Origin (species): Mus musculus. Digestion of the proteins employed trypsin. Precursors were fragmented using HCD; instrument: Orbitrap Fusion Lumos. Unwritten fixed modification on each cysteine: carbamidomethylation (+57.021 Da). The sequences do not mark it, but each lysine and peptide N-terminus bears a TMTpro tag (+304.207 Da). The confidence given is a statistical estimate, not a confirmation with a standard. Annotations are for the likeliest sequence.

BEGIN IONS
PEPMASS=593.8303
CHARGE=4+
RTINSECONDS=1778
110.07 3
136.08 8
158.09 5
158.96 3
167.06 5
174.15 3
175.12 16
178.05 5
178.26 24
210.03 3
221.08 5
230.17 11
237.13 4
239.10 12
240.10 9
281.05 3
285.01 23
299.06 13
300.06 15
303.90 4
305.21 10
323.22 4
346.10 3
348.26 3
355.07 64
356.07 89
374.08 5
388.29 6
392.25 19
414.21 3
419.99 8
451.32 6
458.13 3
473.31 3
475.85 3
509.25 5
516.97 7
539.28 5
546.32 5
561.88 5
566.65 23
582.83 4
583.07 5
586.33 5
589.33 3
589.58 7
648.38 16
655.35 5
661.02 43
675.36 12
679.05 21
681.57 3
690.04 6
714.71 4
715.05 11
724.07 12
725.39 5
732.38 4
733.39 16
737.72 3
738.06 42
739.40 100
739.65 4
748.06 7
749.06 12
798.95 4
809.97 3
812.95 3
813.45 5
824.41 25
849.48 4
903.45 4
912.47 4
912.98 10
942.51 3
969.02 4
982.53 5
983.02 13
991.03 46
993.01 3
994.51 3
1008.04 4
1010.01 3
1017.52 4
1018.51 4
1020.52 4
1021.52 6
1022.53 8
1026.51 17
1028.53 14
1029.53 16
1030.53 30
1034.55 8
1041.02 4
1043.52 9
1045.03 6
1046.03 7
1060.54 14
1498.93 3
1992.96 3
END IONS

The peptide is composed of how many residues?
17 residues.

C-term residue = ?
Arginine [R].

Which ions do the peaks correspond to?
136.08 -> Imm-Y, 158.09 -> y1-NH3, 175.12 -> y1, 305.21 -> intact tag, 392.25 -> b1, 509.25 -> y5, 516.97 -> b9+++, 539.28 -> y10++, 546.32 -> b3, 566.65 -> y13+++, 589.33 -> prec-H2O++++, 589.58 -> prec-NH3++++, 648.38 -> b7++, 661.02 -> y16+++, 675.36 -> b4, 679.05 -> b15+++, 798.95 -> y12++, 824.41 -> y8, 849.48 -> y13++, 942.51 -> y15++, 991.03 -> y16++, 1060.54 -> y10-NH3

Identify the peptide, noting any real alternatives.
SPGETSKPRPFAGGGYR, very strong

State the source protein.
NSFL1 cofactor p47 (Nsfl1c, Q9CZ44), residues 140 to 156.

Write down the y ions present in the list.
y1, y5, y8, y10, y12, y13, y15 and y16.

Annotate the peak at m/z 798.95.
Identity of m/z 798.95: y12++ - the last 12 residues (SKPRPFAGGGYR), charge 2+.